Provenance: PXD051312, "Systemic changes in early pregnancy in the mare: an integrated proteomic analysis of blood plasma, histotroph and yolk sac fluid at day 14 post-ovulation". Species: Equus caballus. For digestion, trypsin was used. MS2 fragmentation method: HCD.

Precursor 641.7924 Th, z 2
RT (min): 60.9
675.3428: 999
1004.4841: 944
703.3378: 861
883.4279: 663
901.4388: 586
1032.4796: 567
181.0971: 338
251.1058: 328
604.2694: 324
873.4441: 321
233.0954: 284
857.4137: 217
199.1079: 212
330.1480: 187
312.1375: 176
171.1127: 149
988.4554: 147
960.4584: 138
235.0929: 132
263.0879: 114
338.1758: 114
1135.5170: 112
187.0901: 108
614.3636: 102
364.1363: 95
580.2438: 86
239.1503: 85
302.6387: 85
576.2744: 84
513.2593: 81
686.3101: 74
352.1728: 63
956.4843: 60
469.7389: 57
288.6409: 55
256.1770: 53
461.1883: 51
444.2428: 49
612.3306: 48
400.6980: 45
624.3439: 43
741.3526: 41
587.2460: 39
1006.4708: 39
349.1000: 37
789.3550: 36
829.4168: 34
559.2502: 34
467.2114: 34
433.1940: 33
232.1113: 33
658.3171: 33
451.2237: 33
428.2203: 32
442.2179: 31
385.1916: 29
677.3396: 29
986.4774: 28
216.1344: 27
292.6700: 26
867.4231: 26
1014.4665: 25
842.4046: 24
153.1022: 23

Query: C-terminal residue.
Threonine, symbol T.

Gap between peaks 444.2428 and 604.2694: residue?
Measured gap 160.0266 versus residue mass 160.0306: a match to cysteine (C) with carbamidomethylation.

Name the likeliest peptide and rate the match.
VRGMC[+57.0215]VPTMMT [99%]

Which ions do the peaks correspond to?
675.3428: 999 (a6)
1004.4841: 944 (a9)
703.3378: 861 (b6)
883.4279: 663 (b8-18)
901.4388: 586 (b8)
1032.4796: 567 (b9)
181.0971: 338 (internal-PT-18)
251.1058: 328 (y2)
604.2694: 324 (b5)
873.4441: 321 (a8)
233.0954: 284 (y2-18)
857.4137: 217 (none)
199.1079: 212 (internal-PT)
330.1480: 187 (internal-PTM)
312.1375: 176 (internal-PTM-18)
171.1127: 149 (internal-PT-28)
988.4554: 147 (none)
960.4584: 138 (none)
235.0929: 132 (internal-MM-28)
263.0879: 114 (internal-MM)
338.1758: 114 (none)
1135.5170: 112 (none)
187.0901: 108 (none)
614.3636: 102 (none)
364.1363: 95 (y3-18)
580.2438: 86 (y5)
239.1503: 85 (b2-17)
302.6387: 85 (b5^2)
576.2744: 84 (a5)
513.2593: 81 (none)
686.3101: 74 (b6-17)
352.1728: 63 (b6^2)
956.4843: 60 (none)
469.7389: 57 (none)
288.6409: 55 (none)
256.1770: 53 (b2)
461.1883: 51 (internal-PTMM)
444.2428: 49 (b4)
612.3306: 48 (none)
400.6980: 45 (b7^2)
624.3439: 43 (none)
741.3526: 41 (none)
587.2460: 39 (b5-17)
1006.4708: 39 (none)
349.1000: 37 (internal-GMC[+57.0215])
789.3550: 36 (none)
829.4168: 34 (none)
559.2502: 34 (none)
467.2114: 34 (none)
433.1940: 33 (none)
232.1113: 33 (none)
658.3171: 33 (none)
451.2237: 33 (b8^2)
428.2203: 32 (none)
442.2179: 31 (b8-18^2)
385.1916: 29 (none)
677.3396: 29 (none)
986.4774: 28 (none)
216.1344: 27 (none)
292.6700: 26 (none)
867.4231: 26 (none)
1014.4665: 25 (b9-18)
842.4046: 24 (none)
153.1022: 23 (none)

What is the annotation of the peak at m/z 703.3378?
It is b6 at m/z 703.3378: the first 6 residues (VRGMCV), charge 1+.

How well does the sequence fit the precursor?
Error in ppm: 0.0 (calculated m/z 641.7924).

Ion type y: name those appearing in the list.
y2 and y5.